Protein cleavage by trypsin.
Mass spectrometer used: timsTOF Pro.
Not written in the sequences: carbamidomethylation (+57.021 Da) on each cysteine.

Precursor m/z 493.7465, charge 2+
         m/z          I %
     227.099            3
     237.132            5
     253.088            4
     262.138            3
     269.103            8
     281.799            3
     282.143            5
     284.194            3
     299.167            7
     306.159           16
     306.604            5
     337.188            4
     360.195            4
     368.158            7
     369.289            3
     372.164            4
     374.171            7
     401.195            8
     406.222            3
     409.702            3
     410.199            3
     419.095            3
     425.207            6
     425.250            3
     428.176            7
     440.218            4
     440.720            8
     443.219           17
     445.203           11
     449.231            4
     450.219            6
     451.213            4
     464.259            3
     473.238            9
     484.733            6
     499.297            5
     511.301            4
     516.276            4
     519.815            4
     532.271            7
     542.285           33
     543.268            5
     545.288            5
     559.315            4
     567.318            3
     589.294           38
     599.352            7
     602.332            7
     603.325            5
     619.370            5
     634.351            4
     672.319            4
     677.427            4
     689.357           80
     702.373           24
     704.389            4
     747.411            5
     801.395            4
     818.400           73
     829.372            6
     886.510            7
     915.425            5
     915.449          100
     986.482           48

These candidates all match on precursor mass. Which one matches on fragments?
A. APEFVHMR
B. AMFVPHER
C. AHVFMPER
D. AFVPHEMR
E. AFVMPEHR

A

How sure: very strong
Fragment assignments:
237.132	internal-VH
306.159	y2
374.171	internal-PEF
401.195	y6-NH3++
409.702	y6++
425.207	y3-H2O
443.219	y3
445.203	b4
449.231	y7-H2O++
473.238	internal-PEFV
484.733	p-H2O++
542.285	y4
672.319	y5-NH3
689.357	y5
818.400	y6
915.449	y7
986.482	p